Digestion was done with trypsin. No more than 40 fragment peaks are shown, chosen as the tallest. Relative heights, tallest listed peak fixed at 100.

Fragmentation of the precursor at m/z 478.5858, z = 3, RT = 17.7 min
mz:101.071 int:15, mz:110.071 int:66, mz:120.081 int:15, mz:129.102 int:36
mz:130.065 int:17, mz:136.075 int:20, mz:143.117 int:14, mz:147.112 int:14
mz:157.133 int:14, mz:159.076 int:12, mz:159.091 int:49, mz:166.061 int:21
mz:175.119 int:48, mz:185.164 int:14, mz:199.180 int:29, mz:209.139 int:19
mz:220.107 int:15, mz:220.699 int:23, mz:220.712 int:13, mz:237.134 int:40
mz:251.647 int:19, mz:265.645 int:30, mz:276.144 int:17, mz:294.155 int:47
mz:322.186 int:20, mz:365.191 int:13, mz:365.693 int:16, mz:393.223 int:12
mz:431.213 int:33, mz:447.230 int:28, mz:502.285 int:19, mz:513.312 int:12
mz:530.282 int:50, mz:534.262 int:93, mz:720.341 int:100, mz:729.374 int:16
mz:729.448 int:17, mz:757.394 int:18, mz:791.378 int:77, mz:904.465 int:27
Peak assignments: y1 175.119, y4 447.230, y5 534.262, y6 720.341, y7 791.378, y8 904.465, b2 237.134, b3 294.155, b4 393.223, b5 530.282, b5(2+) 265.645, b6(2+) 322.186, b3-H2O 276.144, a2 209.139, a5 502.285, internal HGVH 431.213, imm(H) 110.071, imm(W) 159.091
Match: VHGVHLAWSGNTR, probability 99%
Chemical formula: C63H96N22O17 | Precursor neutral mass: 1432.736 Da | Order not fixed by the main ion series: V1-H2, G10-T12